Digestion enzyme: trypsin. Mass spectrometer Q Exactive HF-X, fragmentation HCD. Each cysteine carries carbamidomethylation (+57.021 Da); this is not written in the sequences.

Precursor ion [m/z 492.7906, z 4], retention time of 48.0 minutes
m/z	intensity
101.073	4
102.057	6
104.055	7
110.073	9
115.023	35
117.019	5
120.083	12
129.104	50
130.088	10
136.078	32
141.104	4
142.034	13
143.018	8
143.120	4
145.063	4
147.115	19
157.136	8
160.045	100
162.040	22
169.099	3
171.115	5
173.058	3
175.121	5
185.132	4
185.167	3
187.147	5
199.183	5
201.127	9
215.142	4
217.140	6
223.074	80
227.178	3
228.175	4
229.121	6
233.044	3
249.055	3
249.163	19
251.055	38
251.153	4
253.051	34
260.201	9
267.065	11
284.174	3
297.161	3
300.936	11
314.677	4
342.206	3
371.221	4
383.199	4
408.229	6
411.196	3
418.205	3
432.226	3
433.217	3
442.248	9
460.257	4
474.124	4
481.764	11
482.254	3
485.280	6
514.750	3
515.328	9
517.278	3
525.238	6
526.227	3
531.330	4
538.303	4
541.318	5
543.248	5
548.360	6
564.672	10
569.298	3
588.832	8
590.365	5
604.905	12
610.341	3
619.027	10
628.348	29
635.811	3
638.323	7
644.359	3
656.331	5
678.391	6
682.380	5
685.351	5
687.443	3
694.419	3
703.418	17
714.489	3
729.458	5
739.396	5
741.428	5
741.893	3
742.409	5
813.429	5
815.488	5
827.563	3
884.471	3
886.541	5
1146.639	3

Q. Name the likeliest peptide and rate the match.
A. LYGTKPETGGHLEVLLLK
ID confidence: 0.99

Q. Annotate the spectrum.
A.
102.06 → imm(E)
110.07 → imm(H)
129.10 → y1-H2O
130.09 → y1-NH3
136.08 → imm(Y)
147.12 → y1
187.15 → y3++
249.16 → a2
260.20 → y2
531.33 → y10-NH3++
564.67 → y16+++
590.37 → y11++
619.03 → y17+++
694.42 → y13-H2O++
703.42 → y13++
714.49 → y6
741.89 → b14++
827.56 → y7

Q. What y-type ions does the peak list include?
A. y1, y2, y3, y6, y7, y11, y13, y16 and y17.

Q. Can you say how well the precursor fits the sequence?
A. m/z (calc) = 492.7846; error = +12.2 ppm.

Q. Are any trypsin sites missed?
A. It has none.

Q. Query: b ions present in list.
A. b14.